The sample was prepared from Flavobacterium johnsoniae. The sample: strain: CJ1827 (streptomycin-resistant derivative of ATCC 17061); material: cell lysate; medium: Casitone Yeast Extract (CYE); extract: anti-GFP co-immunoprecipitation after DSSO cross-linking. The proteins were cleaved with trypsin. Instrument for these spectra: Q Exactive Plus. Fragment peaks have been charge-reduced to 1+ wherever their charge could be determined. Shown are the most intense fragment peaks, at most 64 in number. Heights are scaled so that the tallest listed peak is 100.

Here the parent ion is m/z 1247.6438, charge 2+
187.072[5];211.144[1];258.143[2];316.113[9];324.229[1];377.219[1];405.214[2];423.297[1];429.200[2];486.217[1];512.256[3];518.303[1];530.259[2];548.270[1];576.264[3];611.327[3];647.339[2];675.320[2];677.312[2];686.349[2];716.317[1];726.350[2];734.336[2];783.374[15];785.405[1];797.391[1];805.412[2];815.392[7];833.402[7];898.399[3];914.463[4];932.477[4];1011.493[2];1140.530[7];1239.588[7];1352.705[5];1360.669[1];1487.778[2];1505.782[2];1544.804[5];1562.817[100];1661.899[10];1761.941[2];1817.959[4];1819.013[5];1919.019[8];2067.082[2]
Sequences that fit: {"GEELFTGVVPILVELDGDVNGH[+57.0215]K": "70%"}
Precursor neutral mass: 2493.273 Da
Peak assignments: 187.072 [b2], 211.144 [int PI], 258.143 [int TGV], 316.113 [b3], 324.229 [int PIL], 405.214 [int FTGV], 423.297 [int VPIL], 429.200 [b4], 512.256 [y4], 548.270 [a5], 576.264 [b5], 611.327 [y5], 677.312 [b6], 716.317 [b7-H2O], 726.350 [y6], 734.336 [b7], 783.374 [y7], 805.412 [a8], 815.392 [b8-H2O], 833.402 [b8], 898.399 [y8], 914.463 [b9-H2O], 932.477 [b9], 1011.493 [y9], 1140.530 [y10], 1239.588 [y11], 1352.705 [y12], 1544.804 [y14-H2O], 1562.817 [y14], 1661.899 [y15], 1817.959 [y17], 1919.019 [y18]